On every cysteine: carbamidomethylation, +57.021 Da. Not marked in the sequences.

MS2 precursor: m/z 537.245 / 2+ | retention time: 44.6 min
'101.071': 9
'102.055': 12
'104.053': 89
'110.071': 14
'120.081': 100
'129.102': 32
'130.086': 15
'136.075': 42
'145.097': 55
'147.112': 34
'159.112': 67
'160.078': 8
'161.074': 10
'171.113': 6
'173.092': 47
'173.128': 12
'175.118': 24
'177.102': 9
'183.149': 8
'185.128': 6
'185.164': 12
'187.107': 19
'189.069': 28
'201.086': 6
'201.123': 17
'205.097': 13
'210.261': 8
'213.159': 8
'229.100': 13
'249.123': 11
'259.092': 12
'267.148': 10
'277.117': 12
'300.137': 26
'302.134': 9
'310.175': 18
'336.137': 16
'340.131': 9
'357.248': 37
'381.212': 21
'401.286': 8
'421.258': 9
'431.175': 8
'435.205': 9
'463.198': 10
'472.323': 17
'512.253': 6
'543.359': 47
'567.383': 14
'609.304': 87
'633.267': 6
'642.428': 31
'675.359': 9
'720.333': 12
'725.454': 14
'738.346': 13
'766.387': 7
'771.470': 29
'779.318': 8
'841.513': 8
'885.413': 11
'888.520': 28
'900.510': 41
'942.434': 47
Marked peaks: immonium F 120.081, immonium M 104.053, y5 609.304, y8 942.434, immonium Y 136.075, y1 147.112, y1-H2O 129.102, b2 189.069, PMA internal 300.137, y3 381.212, y2 310.175, b3 336.137, y1-NH3 130.086, y6 738.346, y6-H2O 720.333, immonium E 102.055, y7 885.413, a2 161.074, PMAY internal 463.198, y4 512.253
Proposed peptide: MGFEPMAYK
Match probability: 0.99
Elemental formula: C49H72N10O13S2
Share of listed intensity explained: 46%
Backbone bonds with an ion: 8 of 8
From protein: 4-hydroxyphenylpyruvate dioxygenase (LOC116288807, A0A6P8H8F0)
Location: 712-720
Precursor neutral mass: 1072.475 Da
Residues whose order the peaks leave open: none
Looks chimeric with: SVYGTPIPLK/2 at m/z 537.81, with b2 187.107, y3 357.248, y5 567.383, y7 725.454, y8 888.520

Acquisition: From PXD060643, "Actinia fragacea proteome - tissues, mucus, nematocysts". Source species: Actinia fragacea. The sample: material: nematocysts; extract: SDT buffer protein extract, trypsin digest. The protease used was trypsin. Mass spectrometer: Q Exactive HF.